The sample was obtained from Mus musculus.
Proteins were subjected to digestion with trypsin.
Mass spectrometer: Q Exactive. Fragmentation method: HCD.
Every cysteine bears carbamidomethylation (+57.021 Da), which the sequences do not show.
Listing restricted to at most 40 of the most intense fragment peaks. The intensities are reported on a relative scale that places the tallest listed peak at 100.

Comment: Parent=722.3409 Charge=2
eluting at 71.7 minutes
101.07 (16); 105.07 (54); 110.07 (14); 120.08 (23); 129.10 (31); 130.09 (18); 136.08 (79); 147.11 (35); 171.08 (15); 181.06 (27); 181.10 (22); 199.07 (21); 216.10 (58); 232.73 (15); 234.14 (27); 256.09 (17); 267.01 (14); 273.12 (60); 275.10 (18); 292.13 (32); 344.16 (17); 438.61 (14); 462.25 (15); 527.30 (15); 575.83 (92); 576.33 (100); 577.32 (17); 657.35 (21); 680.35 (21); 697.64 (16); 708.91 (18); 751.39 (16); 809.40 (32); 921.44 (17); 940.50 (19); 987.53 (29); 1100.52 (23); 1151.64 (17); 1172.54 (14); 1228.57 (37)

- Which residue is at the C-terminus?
  Lysine, i.e. K.

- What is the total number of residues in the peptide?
  Peptide length = 13 residues.

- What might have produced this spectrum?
  SQGAYQEAFDISK [near certain, 99%]

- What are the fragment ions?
  Imm-Y 136.08, b3 273.12, b2 216.10, y11 1228.57, y1 147.11, int. YQ 292.13, y7 809.40, y1-H2O 129.10, y2 234.14, Imm-F 120.08, y9 1100.52, y6 680.35, b2-NH3 199.07, y1-NH3 130.09, b3-NH3 256.09, b4 344.16, Imm-Q 101.07, y4 462.25

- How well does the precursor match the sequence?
  Calculated m/z 722.3412 implies an error of -0.4 ppm.

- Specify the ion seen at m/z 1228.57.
  Ion: y11. m/z: 1228.57. Corresponds to the last 11 residues (GAYQEAFDISK), charge 1+.

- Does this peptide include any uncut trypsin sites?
  Zero missed sites.